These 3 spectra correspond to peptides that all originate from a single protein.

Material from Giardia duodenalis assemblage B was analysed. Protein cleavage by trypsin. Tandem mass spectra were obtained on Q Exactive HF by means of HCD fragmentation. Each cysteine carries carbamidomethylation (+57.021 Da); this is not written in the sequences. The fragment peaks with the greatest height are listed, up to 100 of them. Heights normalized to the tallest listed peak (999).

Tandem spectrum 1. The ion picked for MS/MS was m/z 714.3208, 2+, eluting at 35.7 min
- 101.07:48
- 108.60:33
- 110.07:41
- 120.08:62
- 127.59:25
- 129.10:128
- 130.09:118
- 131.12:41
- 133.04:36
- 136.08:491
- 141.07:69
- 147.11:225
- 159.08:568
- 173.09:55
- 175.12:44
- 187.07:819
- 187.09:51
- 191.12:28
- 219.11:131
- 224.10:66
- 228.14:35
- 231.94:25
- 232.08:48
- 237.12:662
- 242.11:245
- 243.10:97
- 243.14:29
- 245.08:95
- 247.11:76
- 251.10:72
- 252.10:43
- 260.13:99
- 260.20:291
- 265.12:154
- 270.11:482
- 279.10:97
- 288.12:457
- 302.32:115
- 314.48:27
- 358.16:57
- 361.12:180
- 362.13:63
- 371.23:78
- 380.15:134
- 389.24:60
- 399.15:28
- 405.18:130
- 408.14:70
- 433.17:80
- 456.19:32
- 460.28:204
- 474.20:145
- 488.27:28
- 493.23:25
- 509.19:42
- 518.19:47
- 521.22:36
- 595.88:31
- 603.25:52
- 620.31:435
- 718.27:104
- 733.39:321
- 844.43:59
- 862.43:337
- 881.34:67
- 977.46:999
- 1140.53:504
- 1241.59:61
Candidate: DATYDEICAEIK
Conf.: 0.99
Fragment assignments:
129.10 y1-H2O+
130.09 y1-NH3+
133.04 imm C(cam)
136.08 imm Y
147.11 y1+
159.08 a2+
173.09 internal AT
187.07 b2+
232.08 internal CA
237.12 internal TY-CO
243.14 internal EI
245.08 internal DE
247.11 internal TY-H2O
251.10 internal YD-CO
260.13 a3+
260.20 y2+
265.12 internal TY
270.11 b3-H2O+
279.10 internal YD
288.12 b3+
358.16 internal DEI
361.12 internal CAE
362.13 internal TYD-H2O
371.23 y3-H2O+
380.15 internal TYD
389.24 y3+
408.14 internal YDE
433.17 b4-H2O+
460.28 y4+
474.20 internal EICA
509.19 internal TYDE
518.19 internal DEIC
521.22 internal YDEI
620.31 y5+
733.39 y6+
844.43 y7-H2O+
862.43 y7+
977.46 y8+
1140.53 y9+

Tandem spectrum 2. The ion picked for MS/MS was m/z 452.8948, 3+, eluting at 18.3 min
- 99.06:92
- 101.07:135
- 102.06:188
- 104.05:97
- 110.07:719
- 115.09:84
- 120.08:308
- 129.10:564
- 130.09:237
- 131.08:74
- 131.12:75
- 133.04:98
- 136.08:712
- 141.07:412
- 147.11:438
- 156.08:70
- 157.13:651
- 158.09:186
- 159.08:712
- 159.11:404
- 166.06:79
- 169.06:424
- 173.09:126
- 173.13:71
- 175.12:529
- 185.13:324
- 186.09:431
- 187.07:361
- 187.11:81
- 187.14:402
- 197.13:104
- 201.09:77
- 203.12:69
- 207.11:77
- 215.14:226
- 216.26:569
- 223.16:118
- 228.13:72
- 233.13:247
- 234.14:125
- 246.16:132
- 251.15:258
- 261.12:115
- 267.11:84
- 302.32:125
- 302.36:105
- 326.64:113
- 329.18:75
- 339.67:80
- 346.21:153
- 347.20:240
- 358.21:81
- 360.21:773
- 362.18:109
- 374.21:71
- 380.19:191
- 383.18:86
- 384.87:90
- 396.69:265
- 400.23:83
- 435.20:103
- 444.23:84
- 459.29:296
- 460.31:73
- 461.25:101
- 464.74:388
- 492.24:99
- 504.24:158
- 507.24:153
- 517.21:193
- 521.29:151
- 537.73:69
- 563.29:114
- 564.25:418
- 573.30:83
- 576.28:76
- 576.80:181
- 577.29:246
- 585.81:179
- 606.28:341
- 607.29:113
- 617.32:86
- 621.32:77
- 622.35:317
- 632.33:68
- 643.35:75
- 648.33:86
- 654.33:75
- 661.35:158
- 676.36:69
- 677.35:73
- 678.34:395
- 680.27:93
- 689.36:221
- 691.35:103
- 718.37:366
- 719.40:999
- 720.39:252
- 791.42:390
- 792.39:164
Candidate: DAELHITGGCKR
Conf.: 0.99
Fragment assignments:
102.06 imm E
110.07 imm H
133.04 imm C(cam)
158.09 y1-NH3+
159.08 a2+
169.06 b2-H2O+
175.12 y1+
187.07 b2+
329.18 internal ITGG
339.67 y6++
362.18 internal ELH-H2O
380.19 internal ELH
464.74 y8++
521.29 y9++
576.80 y10-H2O++
577.29 y5+
585.81 y10++
621.32 y11++
678.34 y6+
791.42 y7+

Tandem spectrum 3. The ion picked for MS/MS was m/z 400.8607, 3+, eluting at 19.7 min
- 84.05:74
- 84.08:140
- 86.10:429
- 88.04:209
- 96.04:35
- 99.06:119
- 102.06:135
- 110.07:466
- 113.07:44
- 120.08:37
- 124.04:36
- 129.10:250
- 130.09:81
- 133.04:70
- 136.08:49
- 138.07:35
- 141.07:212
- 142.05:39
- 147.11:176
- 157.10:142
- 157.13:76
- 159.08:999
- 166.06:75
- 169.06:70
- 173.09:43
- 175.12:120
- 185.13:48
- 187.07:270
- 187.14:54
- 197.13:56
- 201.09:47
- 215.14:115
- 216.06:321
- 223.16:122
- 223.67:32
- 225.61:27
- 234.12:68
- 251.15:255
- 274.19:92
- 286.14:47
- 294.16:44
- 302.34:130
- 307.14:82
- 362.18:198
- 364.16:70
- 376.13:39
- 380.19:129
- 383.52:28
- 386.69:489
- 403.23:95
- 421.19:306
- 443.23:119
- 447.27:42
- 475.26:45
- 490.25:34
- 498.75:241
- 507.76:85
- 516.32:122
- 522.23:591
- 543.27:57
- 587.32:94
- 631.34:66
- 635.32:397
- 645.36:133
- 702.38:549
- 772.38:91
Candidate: DAELHITGGCK
Conf.: 0.99
Fragment assignments:
84.05 imm E-H2O
84.08 imm K-NH3
86.10 imm L/I
88.04 a1+
102.06 imm E
110.07 imm H
129.10 y1-H2O+
130.09 y1-NH3+
133.04 imm C(cam)
147.11 y1+
159.08 a2+
169.06 b2-H2O+
173.09 internal AE-CO
187.07 b2+
187.14 internal IT-CO
197.13 internal IT-H2O
201.09 internal AE
215.14 internal IT
223.16 internal LH-CO
251.15 internal LH
307.14 y2+
362.18 internal ELH-H2O
364.16 y3+
376.13 internal TGGC
380.19 internal ELH
386.69 y7++
421.19 y4+
443.23 y8++
498.75 y9-H2O++
507.76 y9++
522.23 y5+
543.27 y10++
635.32 y6+
772.38 y7+

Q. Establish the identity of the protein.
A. Glyceraldehyde-3-phosphate dehydrogenase (QR46_3453, A0A132NR14).

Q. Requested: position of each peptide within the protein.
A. DAELHITGGCK (106-116), DAELHITGGCKR (106-117), DATYDEICAEIK (252-263).

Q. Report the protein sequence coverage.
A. Coverage by residue: 24 of 336 (7%).